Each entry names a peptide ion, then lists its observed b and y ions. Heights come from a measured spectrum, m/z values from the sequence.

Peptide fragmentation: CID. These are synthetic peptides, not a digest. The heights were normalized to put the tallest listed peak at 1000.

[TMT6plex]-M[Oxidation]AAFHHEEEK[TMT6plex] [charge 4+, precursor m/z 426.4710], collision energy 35
253.163	10 (y2++)
314.160	20 (b6+++)
346.512	60 (y6+++)
357.174	110 (b7+++)
376.276	520 (y1+)
377.206	230 (b1+)
382.205	50 (y4++)
395.535	160 (y7+++)
400.189	720 (b8+++)
402.207	90 (b5++)
419.214	100 (y8+++)
442.893	190 (y9+++)
443.203	250 (b9+++)
448.243	450 (b2+)
450.735	130 (y5++)
470.737	410 (b6++)
505.318	400 (y2+)
519.280	610 (b3+)
535.258	210 (b7++)
592.799	1000 (y7++)
599.779	180 (b8++)
628.317	70 (y8++)
634.361	60 (y3+)
663.836	30 (y9++)
666.348	30 (b4+)
763.404	20 (y4+)
803.407	70 (b5+)
900.462	50 (y5+)

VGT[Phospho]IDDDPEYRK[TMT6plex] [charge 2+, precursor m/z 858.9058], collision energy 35
338.111	12 (b3+)
376.276	524 (y1+)
451.195	24 (b4+)
518.785	345 (y6++)
532.377	24 (y2+)
566.222	60 (b5+)
576.298	345 (y7++)
633.812	262 (y8++)
671.272	167 (b11++)
681.249	107 (b6+)
690.354	643 (y9++)
695.440	167 (y3+)
780.861	119 (y10++)
796.276	512 (b7+)
824.483	60 (y4+)
921.536	1000 (y5+)
1036.562	179 (y6+)
1151.589	48 (y7+)
1185.435	12 (b10+)
1341.536	48 (b11+)
1560.714	83 (y10+)

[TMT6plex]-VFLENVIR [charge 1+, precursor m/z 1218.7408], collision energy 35
476.307	150 (b2+)
501.314	240 (y4+)
589.391	150 (b3+)
630.357	20 (y5+)
718.434	290 (b4+)
743.441	30 (y6+)
832.477	750 (b5+)
890.509	40 (y7+)
931.545	1000 (b6+)
1044.629	810 (b7+)

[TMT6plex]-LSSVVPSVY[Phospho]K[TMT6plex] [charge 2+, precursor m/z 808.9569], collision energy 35
343.254	60 (b1+)
376.276	40 (y1+)
430.286	60 (b2+)
517.318	110 (b3+)
616.387	390 (b4+)
619.305	110 (y2+)
715.455	890 (b5+)
718.374	40 (y3+)
899.540	20 (b7+)
902.459	1000 (y5+)
998.608	40 (b8+)
1001.527	190 (y6+)
1100.595	40 (y7+)
1187.627	40 (y8+)
1241.638	20 (b9+)
1274.660	60 (y9+)

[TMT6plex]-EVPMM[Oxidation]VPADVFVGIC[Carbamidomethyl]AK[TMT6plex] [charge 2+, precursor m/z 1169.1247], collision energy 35
359.213	211 (b1+)
376.276	158 (y1+)
447.313	53 (y2+)
458.281	526 (b2+)
607.344	263 (y3+)
686.374	158 (b4+)
720.428	105 (y4+)
777.449	421 (y5+)
833.410	263 (b5+)
876.517	211 (y6+)
932.478	421 (b6+)
940.488	158 (y15++)
990.022	105 (y16++)
1023.586	316 (y7+)
1100.568	53 (b8+)
1122.654	526 (y8+)
1215.595	211 (b9+)
1237.681	53 (y9+)
1314.663	105 (b10+)
1405.771	1000 (y11+)
1504.839	158 (y12+)
1560.800	105 (b12+)
1879.968	316 (y15+)

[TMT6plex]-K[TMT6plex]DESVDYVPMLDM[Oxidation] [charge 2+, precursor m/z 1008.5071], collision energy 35
394.164	30 (y3+)
566.816	200 (b6++)
587.428	20 (b1+)
622.258	510 (y5+)
648.348	140 (b7++)
697.882	300 (b8++)
702.455	90 (b2+)
721.326	40 (y6+)
746.408	60 (b9++)
811.929	120 (b10++)
831.498	30 (b3+)
868.471	90 (b11++)
884.389	40 (y7+)
918.530	20 (b4+)
925.984	340 (b12++)
1017.598	40 (b5+)
1132.625	250 (b6+)
1295.688	180 (b7+)
1394.757	1000 (b8+)
1622.850	20 (b10+)
1735.934	10 (b11+)

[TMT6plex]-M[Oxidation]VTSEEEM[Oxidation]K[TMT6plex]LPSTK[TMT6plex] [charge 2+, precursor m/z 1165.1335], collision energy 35
376.276	60 (y1+)
377.206	40 (b1+)
476.274	20 (b2+)
477.323	60 (y2+)
564.355	20 (y3+)
577.322	20 (b3+)
639.896	20 (y7++)
661.408	1000 (y4+)
704.418	20 (y8++)
768.939	40 (y9++)
774.492	150 (y5+)
793.396	50 (b5+)
833.460	20 (y10++)
834.933	60 (b10++)
876.976	60 (y11++)
883.459	20 (b11++)
922.439	80 (b6+)
927.500	60 (y12++)
977.034	80 (y13++)
1051.482	150 (b7+)
1131.750	100 (y6+)
1198.517	20 (b8+)
1278.786	100 (y7+)
1407.828	70 (y8+)
1536.871	90 (y9+)
1555.775	90 (b9+)
1665.913	30 (y10+)
1668.859	520 (b10+)
1752.945	40 (y11+)
1852.944	30 (b12+)
1853.993	80 (y12+)
1953.062	20 (y13+)
1953.991	60 (b13+)